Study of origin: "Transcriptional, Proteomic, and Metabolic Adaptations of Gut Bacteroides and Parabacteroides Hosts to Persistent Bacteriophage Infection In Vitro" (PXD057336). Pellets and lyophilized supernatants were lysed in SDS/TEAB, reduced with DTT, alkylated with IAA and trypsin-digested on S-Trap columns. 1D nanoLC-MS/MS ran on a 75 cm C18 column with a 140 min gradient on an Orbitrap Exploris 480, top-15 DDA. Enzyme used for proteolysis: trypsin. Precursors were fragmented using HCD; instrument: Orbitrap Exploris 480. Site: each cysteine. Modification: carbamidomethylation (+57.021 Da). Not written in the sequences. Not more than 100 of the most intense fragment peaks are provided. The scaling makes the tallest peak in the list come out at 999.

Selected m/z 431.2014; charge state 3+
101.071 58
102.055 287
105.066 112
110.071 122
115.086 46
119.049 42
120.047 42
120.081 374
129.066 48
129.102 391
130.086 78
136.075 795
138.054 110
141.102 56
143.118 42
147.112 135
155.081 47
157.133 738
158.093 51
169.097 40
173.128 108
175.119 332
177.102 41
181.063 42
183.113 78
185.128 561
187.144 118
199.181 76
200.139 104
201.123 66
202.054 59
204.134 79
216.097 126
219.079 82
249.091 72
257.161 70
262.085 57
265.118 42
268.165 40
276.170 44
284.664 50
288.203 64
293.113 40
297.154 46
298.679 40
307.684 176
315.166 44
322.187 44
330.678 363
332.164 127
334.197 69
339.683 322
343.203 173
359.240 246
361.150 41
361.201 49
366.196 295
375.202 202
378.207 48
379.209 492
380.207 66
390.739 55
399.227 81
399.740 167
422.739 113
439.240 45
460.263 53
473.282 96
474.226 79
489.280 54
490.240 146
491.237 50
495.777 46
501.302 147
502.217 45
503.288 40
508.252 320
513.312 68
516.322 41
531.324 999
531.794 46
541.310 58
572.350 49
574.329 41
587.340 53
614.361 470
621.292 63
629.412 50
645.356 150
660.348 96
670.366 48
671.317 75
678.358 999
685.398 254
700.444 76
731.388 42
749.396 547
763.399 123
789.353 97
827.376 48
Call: FKSEEYEGFR, 99%
Molecular formula: C59H82N14O19
Theoretical neutral mass: 1290.5881 Da
Matched intensity: 21%
Cleavages seen: 6 of 9
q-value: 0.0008
Organism: Bacteroides intestinalis
Measured neutral mass: 1290.582 Da
Peak identities:
m/z 175.119: y1
m/z 322.187: y2
m/z 379.209: y3
m/z 508.252: y4
m/z 671.317: y5
m/z 276.170: b2
m/z 621.292: b5
m/z 158.093: y1-NH3
m/z 361.201: y3-H2O
m/z 490.240: y4-H2O
m/z 102.055: imm(E)
m/z 120.081: imm(F)
m/z 136.075: imm(Y)